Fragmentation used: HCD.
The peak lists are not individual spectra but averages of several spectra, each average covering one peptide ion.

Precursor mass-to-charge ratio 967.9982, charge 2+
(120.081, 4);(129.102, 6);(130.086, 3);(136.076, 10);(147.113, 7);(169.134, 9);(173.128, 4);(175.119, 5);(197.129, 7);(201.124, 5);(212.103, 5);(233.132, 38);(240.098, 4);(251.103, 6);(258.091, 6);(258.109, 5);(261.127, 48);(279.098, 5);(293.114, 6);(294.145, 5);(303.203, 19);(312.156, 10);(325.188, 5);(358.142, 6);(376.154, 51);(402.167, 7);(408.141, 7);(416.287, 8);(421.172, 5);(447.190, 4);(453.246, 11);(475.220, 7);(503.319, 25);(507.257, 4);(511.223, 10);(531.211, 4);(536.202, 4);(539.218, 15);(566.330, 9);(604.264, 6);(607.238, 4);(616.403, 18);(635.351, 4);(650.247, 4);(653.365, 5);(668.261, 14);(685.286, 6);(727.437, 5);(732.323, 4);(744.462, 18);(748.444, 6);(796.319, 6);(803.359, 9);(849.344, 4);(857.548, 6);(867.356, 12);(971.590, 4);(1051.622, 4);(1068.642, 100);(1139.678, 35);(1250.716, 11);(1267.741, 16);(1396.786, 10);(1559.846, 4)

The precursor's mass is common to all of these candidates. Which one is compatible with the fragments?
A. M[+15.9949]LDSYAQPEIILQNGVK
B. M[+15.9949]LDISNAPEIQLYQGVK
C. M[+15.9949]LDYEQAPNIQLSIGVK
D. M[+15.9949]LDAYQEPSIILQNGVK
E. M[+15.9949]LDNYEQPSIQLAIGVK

M[+15.9949]LDYEQAPNIQLSIGVK, labeled C.

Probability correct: 99%
Identified fragments:
- 129.102: y1-H2O
- 130.086: y1-NH3
- 136.076: imm. Y
- 147.113: y1
- 173.128: internal-LS-CO
- 197.129: b2-CH4SO
- 201.124: internal-LS
- 212.103: internal-PN
- 233.132: a2
- 240.098: internal-EQ-H2O
- 251.103: internal-DY-CO
- 258.109: internal-EQ
- 261.127: b2
- 279.098: internal-DY
- 293.114: internal-YE
- 303.203: y3
- 312.156: b3-CH4SO
- 325.188: internal-PNI
- 358.142: b3-H2O
- 376.154: b3
- 408.141: internal-DYE
- 416.287: y4
- 421.172: internal-YEQ
- 453.246: internal-PNIQ
- 475.220: b4-CH4SO
- 503.319: y5
- 511.223: a4
- 536.202: internal-DYEQ
- 539.218: b4
- 566.330: internal-PNIQL
- 604.264: b5-CH4SO
- 616.403: y6
- 650.247: b5-H2O
- 653.365: internal-PNIQLS
- 668.261: b5
- 727.437: y7-NH3
- 732.323: b6-CH4SO
- 744.462: y7
- 796.319: b6
- 803.359: b7-CH4SO
- 849.344: b7-H2O
- 857.548: y8
- 867.356: b7
- 971.590: y9
- 1051.622: y10-NH3
- 1068.642: y10
- 1139.678: y11
- 1250.716: y12-NH3
- 1267.741: y12
- 1396.786: y13
- 1559.846: y14